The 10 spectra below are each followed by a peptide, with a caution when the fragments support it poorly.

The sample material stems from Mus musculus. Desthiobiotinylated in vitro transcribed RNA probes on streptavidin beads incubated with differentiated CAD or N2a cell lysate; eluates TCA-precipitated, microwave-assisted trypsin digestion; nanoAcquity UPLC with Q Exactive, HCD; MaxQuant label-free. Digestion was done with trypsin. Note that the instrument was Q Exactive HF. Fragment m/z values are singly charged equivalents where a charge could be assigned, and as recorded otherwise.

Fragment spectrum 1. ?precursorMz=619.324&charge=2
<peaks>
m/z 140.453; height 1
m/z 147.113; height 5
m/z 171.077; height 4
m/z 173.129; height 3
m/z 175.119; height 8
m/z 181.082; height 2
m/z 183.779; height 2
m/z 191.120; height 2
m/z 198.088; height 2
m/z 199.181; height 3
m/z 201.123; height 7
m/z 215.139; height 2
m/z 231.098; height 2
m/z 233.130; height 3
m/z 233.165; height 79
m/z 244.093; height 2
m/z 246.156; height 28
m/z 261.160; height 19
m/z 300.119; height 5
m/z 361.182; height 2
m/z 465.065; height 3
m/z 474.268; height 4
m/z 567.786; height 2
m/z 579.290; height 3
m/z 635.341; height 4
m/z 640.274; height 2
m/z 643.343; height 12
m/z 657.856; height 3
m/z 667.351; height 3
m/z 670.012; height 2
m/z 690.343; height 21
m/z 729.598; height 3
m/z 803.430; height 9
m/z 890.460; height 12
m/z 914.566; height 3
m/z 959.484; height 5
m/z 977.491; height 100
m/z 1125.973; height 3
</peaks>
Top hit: FISSLSEIDAR
Confidence: very high
Alternatives: none found
Intensity explained: 81%; Protein match: Protein mab-21-like 2 (Mab21l2, Q8BPP1); Species: Mus musculus
Matched peaks: [(175.119, "y1+"), (246.156, "y2+"), (361.182, "y3+"), (474.268, "y4+"), (690.343, "y6+"), (803.430, "y7+"), (890.460, "y8+"), (977.491, "y9+"), (261.160, "b2+"), (635.341, "b6+"), (959.484, "y9-H2O+"), (233.165, "a2+"), (173.129, "internal-IS-CO"), (201.123, "internal-IS")]

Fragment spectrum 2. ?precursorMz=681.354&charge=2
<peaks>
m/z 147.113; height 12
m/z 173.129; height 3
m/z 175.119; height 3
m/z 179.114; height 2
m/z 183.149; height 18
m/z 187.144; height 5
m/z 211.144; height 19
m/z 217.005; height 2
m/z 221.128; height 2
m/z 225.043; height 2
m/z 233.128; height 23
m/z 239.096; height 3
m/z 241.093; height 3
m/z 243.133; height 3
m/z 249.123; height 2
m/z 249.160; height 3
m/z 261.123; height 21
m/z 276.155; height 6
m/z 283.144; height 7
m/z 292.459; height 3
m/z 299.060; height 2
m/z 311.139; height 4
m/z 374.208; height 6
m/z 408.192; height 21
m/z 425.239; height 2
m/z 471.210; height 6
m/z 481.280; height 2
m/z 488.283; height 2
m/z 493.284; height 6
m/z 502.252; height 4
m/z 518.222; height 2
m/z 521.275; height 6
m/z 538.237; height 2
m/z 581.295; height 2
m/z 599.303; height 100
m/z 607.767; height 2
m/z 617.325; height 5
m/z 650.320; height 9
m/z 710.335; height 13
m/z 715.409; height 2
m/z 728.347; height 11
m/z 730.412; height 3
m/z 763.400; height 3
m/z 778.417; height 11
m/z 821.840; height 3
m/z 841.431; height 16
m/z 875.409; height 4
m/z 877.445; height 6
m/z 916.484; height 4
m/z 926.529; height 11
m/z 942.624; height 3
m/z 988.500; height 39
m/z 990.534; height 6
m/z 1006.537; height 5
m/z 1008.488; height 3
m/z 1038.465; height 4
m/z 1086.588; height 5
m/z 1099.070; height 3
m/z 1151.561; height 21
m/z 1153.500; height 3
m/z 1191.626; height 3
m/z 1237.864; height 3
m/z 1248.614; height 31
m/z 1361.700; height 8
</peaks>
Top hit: LPYFIEPPEEK
Confidence: very high
Alternatives: none found
Intensity explained: 75%; Protein match: DNA-directed RNA polymerase III subunit RPC7 (Polr3g, Q6NXY9); Species: Mus musculus
Matched peaks: [(147.113, "y1+"), (276.155, "y2+"), (502.252, "y4+"), (599.303, "y5+"), (728.347, "y6+"), (841.431, "y7+"), (988.500, "y8+"), (1151.561, "y9+"), (1248.614, "y10+"), (211.144, "b2+"), (374.208, "b3+"), (521.275, "b4+"), (763.400, "b6+"), (581.295, "y5-H2O+"), (710.335, "y6-H2O+"), (183.149, "a2+"), (493.284, "a4+"), (1361.700, "precursor+"), (233.128, "internal-PY-CO"), (243.133, "internal-IE"), (261.123, "internal-PY"), (283.144, "internal-YF-CO"), (311.139, "internal-YF"), (408.192, "internal-PYF"), (650.320, "internal-PYFIE")]

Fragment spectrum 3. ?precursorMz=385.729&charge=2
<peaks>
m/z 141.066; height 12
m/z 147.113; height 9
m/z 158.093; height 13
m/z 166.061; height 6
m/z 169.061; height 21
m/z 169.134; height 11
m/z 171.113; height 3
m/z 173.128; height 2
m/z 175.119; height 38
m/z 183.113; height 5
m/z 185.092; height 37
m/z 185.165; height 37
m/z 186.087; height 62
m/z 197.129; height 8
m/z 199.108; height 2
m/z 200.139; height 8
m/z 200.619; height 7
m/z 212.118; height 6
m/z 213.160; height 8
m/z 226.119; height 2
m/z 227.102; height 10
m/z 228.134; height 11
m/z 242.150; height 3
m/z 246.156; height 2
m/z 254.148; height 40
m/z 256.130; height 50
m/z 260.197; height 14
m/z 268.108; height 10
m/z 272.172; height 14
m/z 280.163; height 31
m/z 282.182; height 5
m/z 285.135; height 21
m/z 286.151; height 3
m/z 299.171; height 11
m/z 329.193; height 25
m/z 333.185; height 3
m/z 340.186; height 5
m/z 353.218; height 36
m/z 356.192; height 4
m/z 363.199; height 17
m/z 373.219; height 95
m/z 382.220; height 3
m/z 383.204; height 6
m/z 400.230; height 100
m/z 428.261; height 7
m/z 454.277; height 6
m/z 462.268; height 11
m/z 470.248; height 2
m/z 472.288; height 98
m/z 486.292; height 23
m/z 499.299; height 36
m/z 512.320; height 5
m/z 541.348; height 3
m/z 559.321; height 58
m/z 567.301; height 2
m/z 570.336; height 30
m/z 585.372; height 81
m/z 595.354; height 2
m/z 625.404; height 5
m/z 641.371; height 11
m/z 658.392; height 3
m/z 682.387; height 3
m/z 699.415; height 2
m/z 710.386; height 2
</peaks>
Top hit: ANLVTPR
Confidence: very high
Alternatives: none found
Intensity explained: 38%; Protein match: DNA-directed RNA polymerase subunit (Polr3a, B2RXC6); Species: Mus musculus
Matched peaks: [(175.119, "y1+"), (272.172, "y2+"), (373.219, "y3+"), (472.288, "y4+"), (585.372, "y5+"), (699.415, "y6+"), (186.087, "b2+"), (299.171, "b3+"), (356.192, "y3-NH3+"), (454.277, "y4-H2O+"), (228.134, "y4-NH3++"), (682.387, "y6-NH3+"), (169.061, "b2-NH3+"), (158.093, "a2+")]

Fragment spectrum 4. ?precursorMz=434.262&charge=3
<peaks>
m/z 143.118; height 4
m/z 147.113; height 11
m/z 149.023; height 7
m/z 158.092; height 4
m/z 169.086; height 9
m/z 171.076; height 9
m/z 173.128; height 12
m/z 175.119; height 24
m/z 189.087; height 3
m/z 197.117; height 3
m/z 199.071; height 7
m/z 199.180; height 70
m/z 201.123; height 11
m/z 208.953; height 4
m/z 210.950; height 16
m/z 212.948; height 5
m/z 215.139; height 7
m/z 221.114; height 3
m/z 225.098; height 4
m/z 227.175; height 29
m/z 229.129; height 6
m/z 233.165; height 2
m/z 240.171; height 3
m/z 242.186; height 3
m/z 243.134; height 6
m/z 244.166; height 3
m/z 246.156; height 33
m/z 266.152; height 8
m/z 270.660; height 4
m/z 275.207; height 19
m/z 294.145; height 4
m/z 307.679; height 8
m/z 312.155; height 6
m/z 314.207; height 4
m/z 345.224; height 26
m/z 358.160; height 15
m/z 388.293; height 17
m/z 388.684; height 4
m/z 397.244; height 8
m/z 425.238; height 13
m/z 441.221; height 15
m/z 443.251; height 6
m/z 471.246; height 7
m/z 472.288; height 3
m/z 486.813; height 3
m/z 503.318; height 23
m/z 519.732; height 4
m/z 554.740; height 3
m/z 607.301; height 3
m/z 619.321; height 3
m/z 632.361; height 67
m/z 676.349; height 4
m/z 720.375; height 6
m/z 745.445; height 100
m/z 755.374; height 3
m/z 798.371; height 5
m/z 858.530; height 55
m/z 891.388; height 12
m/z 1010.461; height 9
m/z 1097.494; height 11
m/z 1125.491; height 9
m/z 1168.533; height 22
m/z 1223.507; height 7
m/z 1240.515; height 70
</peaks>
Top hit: ESLLLLEDIKK
Confidence: very high
Alternatives: none found
Intensity explained: 41%; Protein match: Mitochondrial ribonuclease P catalytic subunit (Prorp, Q8JZY4); Species: Mus musculus
Matched peaks: [(147.113, "y1+"), (275.207, "y2+"), (388.293, "y3+"), (503.318, "y4+"), (632.361, "y5+"), (745.445, "y6+"), (858.530, "y7+"), (443.251, "b4+"), (307.679, "y5-H2O++"), (199.071, "b2-H2O+"), (312.155, "b3-H2O+"), (425.238, "b4-H2O+"), (189.087, "a2+"), (314.207, "internal-SLL"), (358.160, "internal-LED"), (471.246, "internal-LLED")]

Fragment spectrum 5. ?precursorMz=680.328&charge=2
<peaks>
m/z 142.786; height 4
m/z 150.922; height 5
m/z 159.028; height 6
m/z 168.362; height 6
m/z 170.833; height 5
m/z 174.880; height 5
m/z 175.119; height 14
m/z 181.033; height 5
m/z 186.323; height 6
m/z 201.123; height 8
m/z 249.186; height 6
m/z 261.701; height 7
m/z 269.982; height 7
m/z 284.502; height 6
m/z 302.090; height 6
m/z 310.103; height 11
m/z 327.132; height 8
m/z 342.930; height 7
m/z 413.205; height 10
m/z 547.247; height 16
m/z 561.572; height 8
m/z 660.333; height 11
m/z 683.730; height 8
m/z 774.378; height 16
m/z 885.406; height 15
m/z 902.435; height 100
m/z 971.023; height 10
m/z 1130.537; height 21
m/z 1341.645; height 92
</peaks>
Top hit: QTDIQNLNEER
Confidence: very high
Alternatives: none found
Intensity explained: 47%; Protein match: GATOR2 complex protein MIOS (Mios, Q8VE19); Species: Mus musculus
Matched peaks: [(175.119, "y1+"), (547.247, "y4+"), (660.333, "y5+"), (774.378, "y6+"), (902.435, "y7+"), (1130.537, "y9+"), (885.406, "y7-NH3+"), (327.132, "b3-H2O+")]

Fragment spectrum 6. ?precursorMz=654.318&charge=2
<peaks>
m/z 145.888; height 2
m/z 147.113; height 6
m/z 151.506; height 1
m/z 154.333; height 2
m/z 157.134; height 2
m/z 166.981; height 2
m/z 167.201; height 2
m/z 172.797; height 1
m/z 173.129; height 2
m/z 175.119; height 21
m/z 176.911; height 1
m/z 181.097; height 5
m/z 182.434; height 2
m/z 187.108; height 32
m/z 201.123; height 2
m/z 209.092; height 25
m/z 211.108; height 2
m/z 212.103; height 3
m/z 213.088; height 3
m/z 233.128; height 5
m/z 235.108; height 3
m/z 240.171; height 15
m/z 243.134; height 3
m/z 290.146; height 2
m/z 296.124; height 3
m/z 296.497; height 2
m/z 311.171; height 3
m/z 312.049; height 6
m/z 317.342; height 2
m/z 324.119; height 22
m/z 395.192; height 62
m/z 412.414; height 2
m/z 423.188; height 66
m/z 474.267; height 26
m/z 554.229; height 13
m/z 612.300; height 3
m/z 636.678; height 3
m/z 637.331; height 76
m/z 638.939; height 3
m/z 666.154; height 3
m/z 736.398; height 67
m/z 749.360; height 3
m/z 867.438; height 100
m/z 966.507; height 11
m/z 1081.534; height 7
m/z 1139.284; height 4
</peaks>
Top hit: EPDVMVYALDR
Confidence: very high
Alternatives: none found
Intensity explained: 70%; Protein match: 12S rRNA N(4)-cytidine methyltransferase METTL15 (Mettl15, Q9DCL4); Species: Mus musculus
Matched peaks: [(175.119, "y1+"), (290.146, "y2+"), (474.267, "y4+"), (637.331, "y5+"), (736.398, "y6+"), (867.438, "y7+"), (966.507, "y8+"), (1081.534, "y9+"), (209.092, "b2-H2O+"), (324.119, "b3-H2O+"), (423.188, "b4-H2O+"), (554.229, "b5-H2O+"), (213.088, "internal-PD"), (235.108, "internal-YA")]

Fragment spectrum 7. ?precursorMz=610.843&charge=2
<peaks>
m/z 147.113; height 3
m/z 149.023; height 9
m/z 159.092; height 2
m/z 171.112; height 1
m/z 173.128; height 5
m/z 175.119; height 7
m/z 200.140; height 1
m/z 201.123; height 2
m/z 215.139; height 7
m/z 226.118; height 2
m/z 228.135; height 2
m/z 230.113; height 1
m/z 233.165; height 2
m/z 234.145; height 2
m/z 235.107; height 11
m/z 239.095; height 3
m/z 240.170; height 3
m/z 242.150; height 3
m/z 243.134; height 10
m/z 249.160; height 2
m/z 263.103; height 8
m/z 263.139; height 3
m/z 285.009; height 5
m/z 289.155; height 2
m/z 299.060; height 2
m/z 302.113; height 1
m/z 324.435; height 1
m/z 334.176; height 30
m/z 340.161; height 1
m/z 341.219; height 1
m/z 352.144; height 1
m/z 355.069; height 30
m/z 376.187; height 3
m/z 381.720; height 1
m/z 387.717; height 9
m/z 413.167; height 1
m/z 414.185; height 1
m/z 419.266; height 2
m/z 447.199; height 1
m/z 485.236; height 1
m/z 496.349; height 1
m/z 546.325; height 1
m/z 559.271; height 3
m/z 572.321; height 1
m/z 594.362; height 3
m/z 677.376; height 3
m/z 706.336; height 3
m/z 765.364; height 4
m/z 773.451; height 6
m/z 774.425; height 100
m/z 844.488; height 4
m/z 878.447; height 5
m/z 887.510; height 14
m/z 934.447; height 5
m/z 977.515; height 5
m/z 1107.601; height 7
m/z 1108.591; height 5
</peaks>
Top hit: DFLAGGIAAAVSK as its M+1 isotope
Confidence: very low
Alternatives: YLGIQSQRQK, very low
Different peptides fit this precursor.
Matched peaks (best match): [(147.113, "y1+"), (234.145, "y2+"), (546.325, "y6+"), (773.451, "y9+"), (844.488, "y10+"), (263.103, "b2+"), (376.187, "b3+"), (235.107, "a2+")]

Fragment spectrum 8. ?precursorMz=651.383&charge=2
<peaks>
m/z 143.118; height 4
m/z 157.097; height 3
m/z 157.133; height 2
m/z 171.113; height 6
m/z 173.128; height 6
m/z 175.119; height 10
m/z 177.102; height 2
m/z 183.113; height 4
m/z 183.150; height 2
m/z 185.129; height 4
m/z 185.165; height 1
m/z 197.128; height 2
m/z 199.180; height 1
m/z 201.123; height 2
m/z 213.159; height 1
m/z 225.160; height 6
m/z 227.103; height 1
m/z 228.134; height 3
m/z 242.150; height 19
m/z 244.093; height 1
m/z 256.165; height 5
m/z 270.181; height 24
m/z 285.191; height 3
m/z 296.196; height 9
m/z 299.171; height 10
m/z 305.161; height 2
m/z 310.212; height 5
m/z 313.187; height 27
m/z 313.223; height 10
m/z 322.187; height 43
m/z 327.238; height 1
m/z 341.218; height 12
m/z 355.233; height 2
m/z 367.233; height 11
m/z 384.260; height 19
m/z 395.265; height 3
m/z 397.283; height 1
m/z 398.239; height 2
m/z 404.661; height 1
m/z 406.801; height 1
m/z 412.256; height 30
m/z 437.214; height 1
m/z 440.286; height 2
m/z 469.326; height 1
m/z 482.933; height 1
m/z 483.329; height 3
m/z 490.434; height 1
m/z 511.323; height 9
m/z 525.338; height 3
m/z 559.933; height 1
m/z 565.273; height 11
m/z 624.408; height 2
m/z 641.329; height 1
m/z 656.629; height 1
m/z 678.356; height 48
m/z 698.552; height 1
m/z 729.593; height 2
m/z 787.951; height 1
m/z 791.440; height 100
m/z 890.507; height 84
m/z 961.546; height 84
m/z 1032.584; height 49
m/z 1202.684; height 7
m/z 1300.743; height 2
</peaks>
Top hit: VGLAAVIIQDFR
Confidence: very high
Alternatives: none found
Intensity explained: 87%; Protein match: Probable arginine--tRNA ligase, mitochondrial (Rars2, Q3U186); Species: Mus musculus
Matched peaks: [(175.119, "y1+"), (322.187, "y2+"), (437.214, "y3+"), (565.273, "y4+"), (678.356, "y5+"), (791.440, "y6+"), (890.507, "y7+"), (961.546, "y8+"), (1032.584, "y9+"), (1202.684, "y11+"), (157.097, "b2+"), (270.181, "b3+"), (341.218, "b4+"), (412.256, "b5+"), (511.323, "b6+"), (624.408, "b7+"), (305.161, "y2-NH3+"), (313.223, "a4+"), (384.260, "a5+"), (483.329, "a6+"), (143.118, "internal-GL-CO"), (157.133, "internal-LA-CO"), (171.113, "internal-GL"), (185.129, "internal-LA"), (185.165, "internal-VI-CO"), (213.159, "internal-VI"), (242.150, "internal-IQ"), (244.093, "internal-QD"), (256.165, "internal-LAA"), (313.187, "internal-GLAA"), (355.233, "internal-IIQ"), (397.283, "internal-AVII")]

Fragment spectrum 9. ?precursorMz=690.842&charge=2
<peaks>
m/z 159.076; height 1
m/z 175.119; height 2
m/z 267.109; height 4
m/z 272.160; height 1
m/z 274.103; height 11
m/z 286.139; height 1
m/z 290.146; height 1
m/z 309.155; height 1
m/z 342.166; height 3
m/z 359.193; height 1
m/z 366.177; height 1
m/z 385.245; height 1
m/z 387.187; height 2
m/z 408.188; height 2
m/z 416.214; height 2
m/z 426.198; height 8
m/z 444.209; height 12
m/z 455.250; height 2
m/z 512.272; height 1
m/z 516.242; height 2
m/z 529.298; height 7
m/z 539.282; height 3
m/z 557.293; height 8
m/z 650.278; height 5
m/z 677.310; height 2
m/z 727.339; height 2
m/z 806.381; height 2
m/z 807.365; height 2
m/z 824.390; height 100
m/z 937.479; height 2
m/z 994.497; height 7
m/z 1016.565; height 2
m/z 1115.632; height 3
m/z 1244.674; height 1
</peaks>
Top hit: TGDLGIPPNPEDR
Confidence: very high
Alternatives: none found
Intensity explained: 88%; Protein match: Splicing factor 1 (Sf1, Q64213); Species: Mus musculus
Matched peaks: [(175.119, "y1+"), (290.146, "y2+"), (516.242, "y4+"), (727.339, "y6+"), (824.390, "y7+"), (937.479, "y8+"), (994.497, "y9+"), (159.076, "b2+"), (274.103, "b3+"), (387.187, "b4+"), (444.209, "b5+"), (557.293, "b6+"), (806.381, "y7-H2O+"), (807.365, "y7-NH3+"), (426.198, "b5-H2O+"), (539.282, "b6-H2O+"), (359.193, "a4+"), (416.214, "a5+"), (529.298, "a6+"), (286.139, "internal-GDL"), (309.155, "internal-PPN"), (650.278, "internal-PPNPED")]

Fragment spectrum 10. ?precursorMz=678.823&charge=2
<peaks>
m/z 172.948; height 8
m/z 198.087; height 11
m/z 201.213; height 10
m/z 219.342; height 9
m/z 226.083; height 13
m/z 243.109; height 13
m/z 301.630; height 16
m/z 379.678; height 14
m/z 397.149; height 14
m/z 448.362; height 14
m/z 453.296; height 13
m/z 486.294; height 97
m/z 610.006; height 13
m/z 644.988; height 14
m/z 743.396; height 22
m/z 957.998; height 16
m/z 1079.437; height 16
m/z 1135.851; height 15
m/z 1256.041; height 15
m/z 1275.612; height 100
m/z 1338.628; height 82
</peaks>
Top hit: QNGDQAEQPELK
Confidence: high
Alternatives: none found
Intensity explained: 33%; Protein match: Forkhead box protein K2 (Foxk2, Q3UCQ1); Species: Mus musculus
Matched peaks: [(486.294, "y4+"), (743.396, "y6+"), (243.109, "b2+"), (226.083, "b2-NH3+"), (397.149, "b4-H2O+"), (1079.437, "b10-H2O+")]